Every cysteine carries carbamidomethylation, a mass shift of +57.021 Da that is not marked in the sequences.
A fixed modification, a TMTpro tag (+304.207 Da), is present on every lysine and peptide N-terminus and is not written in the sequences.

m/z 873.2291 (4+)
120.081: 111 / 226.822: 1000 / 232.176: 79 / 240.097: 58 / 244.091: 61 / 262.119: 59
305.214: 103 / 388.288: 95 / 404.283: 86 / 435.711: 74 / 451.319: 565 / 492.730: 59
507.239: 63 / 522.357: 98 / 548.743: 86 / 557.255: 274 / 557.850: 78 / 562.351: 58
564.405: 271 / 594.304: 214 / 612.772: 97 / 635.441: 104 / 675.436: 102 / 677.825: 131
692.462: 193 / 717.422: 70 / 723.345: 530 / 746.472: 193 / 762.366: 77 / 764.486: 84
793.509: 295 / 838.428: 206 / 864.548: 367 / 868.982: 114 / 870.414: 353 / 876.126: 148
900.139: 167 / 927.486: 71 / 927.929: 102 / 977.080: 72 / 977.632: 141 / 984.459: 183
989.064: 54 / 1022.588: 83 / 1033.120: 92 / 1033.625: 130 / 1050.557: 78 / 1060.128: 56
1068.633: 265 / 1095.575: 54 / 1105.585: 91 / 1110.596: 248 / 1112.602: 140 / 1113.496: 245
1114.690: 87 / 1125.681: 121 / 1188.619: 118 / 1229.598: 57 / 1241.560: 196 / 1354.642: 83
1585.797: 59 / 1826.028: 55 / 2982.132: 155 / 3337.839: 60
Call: SSDEFNEQIALEKFEHLATQLK
Confidence in the match: confident
Mods: only the fixed ones | Chemical formula: C138[13C]21H252N32[15N]6O48 | Calculated mass: 3488.8973 Da | Share of listed intensity explained: 58% | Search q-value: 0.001 | Measured neutral mass: 3488.887 Da | Stretches of unproven order: S1-D3, L11-K13, F14-E15
What each peak is: 451.319 y1, 564.405 y2, 692.462 y3, 793.509 y4, 864.548 y5, 977.632 y6, 1114.690 y7, 557.850 y7²⁺, 1033.120 y12²⁺, 1068.633 y13²⁺, 594.304 b3, 723.345 b4, 870.414 b5, 984.459 b6, 1113.496 b7, 1241.560 b8, 1354.642 b9, 1050.557 b13²⁺, 1188.619 b15²⁺, 838.428 b16³⁺, 876.126 b17³⁺, 675.436 y3-NH3, 1060.128 y13-NH3²⁺, 868.982 parent-NH3⁴⁺, 244.091 int(NE), 262.119 int(FN), 562.351 int(EK), 746.472 int(ALEK), 120.081 Imm-F, 305.214 whole tag, 1033.625 y12²⁺ M+1

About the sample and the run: The proteins underwent trypsin digestion. Instrument for these spectra: Orbitrap Fusion Lumos.